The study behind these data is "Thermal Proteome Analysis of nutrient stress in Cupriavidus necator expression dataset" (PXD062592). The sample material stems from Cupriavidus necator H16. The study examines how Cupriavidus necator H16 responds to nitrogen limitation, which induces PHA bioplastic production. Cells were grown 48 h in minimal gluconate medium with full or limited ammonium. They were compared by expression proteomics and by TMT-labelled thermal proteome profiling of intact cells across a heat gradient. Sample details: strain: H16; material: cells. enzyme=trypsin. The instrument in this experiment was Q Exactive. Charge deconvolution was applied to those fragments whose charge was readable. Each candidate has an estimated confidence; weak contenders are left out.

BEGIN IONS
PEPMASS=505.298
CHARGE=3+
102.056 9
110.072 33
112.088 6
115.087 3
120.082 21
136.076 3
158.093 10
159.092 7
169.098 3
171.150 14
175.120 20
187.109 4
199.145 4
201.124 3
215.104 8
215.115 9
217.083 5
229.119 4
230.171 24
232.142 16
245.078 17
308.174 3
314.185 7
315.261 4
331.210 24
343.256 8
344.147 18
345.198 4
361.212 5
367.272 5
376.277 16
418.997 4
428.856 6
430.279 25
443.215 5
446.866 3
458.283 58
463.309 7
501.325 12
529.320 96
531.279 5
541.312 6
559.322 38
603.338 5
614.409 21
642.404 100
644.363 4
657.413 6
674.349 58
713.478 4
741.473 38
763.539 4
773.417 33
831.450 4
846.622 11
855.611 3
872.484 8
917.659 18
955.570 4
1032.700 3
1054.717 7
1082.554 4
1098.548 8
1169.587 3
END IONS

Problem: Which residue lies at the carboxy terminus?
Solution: Residue: arginine (R).

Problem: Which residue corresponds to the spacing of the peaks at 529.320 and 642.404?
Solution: The peaks are 113.084 apart, matching leucine or isoleucine (L/I) with residue mass 113.084.

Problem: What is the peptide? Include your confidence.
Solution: (tmt)-LDAIVVDEVVGR, probability 99%

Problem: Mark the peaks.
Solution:
102.056 imm. E
112.088 imm. R-NH3
158.093 y1-NH3
171.150 VV-CO internal
175.120 y1
187.109 VD-CO internal
199.145 VV internal
201.124 EV-CO internal
215.104 VD internal
215.115 y2-NH3
217.083 DE-CO internal
229.119 EV internal
230.171 whole tag
232.142 y2
245.078 DE internal
314.185 y3-NH3
315.261 a1
331.210 y3
343.256 b1
344.147 VDE internal
430.279 y4
443.215 VVDE internal
458.283 b2
501.325 a3
529.320 b3
541.312 y5-H2O
559.322 y5
614.409 a4
642.404 b4
674.349 y6
713.478 a5
741.473 b5
773.417 y7
872.484 y8
955.570 b7

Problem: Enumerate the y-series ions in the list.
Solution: y1, y2, y3, y4, y5, y6, y7 and y8.